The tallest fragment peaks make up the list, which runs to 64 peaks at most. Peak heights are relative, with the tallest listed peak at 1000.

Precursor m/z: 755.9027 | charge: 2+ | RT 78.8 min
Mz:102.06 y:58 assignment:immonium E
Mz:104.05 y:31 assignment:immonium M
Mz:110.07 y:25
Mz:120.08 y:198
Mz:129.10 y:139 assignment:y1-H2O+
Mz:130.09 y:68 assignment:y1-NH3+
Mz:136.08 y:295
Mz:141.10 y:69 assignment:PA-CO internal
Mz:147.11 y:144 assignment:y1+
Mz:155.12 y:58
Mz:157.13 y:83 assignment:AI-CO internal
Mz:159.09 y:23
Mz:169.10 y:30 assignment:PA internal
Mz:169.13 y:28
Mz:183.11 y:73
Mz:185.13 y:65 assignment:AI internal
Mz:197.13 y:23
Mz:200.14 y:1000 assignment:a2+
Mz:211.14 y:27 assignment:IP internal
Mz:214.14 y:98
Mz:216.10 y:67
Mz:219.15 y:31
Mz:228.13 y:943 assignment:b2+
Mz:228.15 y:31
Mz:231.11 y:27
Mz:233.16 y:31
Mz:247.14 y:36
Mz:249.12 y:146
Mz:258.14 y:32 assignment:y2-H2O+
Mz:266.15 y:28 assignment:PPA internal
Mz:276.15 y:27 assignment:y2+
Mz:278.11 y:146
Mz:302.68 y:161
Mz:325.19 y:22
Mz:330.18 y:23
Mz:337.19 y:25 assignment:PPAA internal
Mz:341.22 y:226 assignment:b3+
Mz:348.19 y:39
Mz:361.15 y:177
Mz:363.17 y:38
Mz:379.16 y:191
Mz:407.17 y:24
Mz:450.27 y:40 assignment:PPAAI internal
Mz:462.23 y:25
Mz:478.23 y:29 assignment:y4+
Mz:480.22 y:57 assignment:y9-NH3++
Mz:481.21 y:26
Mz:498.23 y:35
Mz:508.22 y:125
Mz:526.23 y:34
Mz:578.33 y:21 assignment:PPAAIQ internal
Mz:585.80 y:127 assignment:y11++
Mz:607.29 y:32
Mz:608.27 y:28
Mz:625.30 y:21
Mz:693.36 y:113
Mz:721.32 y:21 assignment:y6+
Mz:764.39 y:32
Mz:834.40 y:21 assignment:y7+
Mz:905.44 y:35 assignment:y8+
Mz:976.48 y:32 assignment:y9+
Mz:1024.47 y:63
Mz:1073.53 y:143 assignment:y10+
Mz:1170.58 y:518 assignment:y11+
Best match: NIIPPAAIQDAMEK
Confidence: firm
Modified residues: none
Chemical formula: C66H111N17O21S
Calculated monoisotopic mass: 1509.7861 Da
Mass error: +3.1 ppm
Explained intensity: 61%
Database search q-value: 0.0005
Precursor neutral mass: 1509.791 Da
Residues the ladder does not order: N1-I2, Q9-D10, A11-M12

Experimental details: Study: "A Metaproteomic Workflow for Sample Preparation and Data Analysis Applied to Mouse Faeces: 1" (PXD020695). Conditions of this sample: organism: mouse gut metagenome; material: faeces. Protein digestion was performed with trypsin. Tandem mass spectra were obtained on Q Exactive HF by means of HCD fragmentation.